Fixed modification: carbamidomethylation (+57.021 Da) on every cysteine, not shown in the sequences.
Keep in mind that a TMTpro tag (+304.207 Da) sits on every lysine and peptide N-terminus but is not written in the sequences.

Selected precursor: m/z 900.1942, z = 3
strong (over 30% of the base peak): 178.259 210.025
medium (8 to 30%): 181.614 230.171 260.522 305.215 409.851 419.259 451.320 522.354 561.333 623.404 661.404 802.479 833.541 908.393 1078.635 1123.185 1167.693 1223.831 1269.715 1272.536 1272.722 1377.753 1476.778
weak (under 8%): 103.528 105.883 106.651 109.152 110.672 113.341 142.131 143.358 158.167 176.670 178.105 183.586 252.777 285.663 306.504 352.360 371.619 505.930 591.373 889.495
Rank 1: NAAGAISKPSDSTGPITAK (confidence 99%)
Formula: C99[13C]21H203N25[15N]6O37; Theoretical neutral mass: 2697.5483 Da; Precursor mass error: +4.6 ppm; Matched intensity: 31%; Bonds covered: 10 of 18; Protein: Titin (Ttn, A2ASS6); Order not fixed by the main ion series: G4-I6, P9-D11, S12-G14, P15-I16
Interpreted peaks: 305.215 = whole tag, 419.259 = b1, 451.320 = y1, 522.354 = y2, 561.333 = b3, 623.404 = y3, 661.404 = b8²⁺, 802.479 = b6, 833.541 = y5, 889.495 = b7, 1078.635 = y8, 1377.753 = y11

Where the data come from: Species of origin: Mus musculus. Experimental condition: material: heart. Proteins were digested with trypsin. The mass spectrometer used was Orbitrap Fusion Lumos, with HCD as the fragmentation method.